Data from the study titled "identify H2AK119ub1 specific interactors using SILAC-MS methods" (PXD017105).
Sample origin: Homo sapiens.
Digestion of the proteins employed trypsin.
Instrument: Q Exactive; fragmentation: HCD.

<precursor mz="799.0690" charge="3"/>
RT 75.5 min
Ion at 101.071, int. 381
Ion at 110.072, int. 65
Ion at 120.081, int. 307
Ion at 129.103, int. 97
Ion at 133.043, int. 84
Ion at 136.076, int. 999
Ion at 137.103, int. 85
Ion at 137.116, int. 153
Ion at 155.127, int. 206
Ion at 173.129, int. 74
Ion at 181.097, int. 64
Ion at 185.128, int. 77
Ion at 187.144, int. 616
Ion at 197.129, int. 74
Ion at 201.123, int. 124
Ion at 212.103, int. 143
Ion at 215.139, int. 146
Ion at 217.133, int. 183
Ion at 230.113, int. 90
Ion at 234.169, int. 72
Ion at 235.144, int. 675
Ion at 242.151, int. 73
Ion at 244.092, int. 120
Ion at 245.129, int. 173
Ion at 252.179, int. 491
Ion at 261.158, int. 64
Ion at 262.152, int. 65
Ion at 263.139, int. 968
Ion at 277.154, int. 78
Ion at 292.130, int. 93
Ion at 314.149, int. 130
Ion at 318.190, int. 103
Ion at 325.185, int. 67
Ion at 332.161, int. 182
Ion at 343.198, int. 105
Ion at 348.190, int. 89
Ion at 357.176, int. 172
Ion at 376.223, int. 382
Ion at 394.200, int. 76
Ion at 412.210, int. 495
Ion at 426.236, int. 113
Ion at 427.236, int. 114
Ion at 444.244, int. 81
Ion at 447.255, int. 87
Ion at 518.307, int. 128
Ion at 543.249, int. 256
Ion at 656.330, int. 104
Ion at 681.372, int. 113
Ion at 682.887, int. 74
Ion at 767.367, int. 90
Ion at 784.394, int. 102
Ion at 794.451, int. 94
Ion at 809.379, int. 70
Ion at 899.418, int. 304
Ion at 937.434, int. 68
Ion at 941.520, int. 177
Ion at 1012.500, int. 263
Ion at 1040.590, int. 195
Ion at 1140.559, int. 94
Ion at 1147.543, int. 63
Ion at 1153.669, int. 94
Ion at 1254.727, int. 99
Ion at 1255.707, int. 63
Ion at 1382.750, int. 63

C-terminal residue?
Lysine, symbol K.

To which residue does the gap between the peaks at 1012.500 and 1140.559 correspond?
The gap is 128.059, which matches glutamine (Q), residue mass 128.059.

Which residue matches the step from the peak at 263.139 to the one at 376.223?
Gap of 113.084 observed, consistent with residue mass 113.084 for leucine or isoleucine (L/I).

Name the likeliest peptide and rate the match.
  VYLAPFSLSNYQLDQLMC(+57.02)PK(+8.01) - very strong

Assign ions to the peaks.
imm Q: 101.07
imm F: 120.08
imm C(cam): 133.04
imm Y: 136.08
y1-H2O: 137.12
y1: 155.13
internal SL-CO: 173.13
internal LA: 185.13
internal SL: 201.12
y2-H2O: 234.17
a2: 235.14
internal QL: 242.15
internal DQ: 244.09
b2-H2O: 245.13
y2: 252.18
b2: 263.14
internal YL: 277.15
internal YQ: 292.13
internal PFS-H2O: 314.15
internal PFS: 332.16
internal YLA: 348.19
internal QLD: 357.18
b3: 376.22
y3-H2O: 394.20
y3: 412.21
b4: 447.26
y4: 543.25
y5: 656.33
y6-NH3: 767.37
y6: 784.39
y7: 899.42
y8: 1012.50
y9: 1140.56

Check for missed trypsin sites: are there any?
It has none.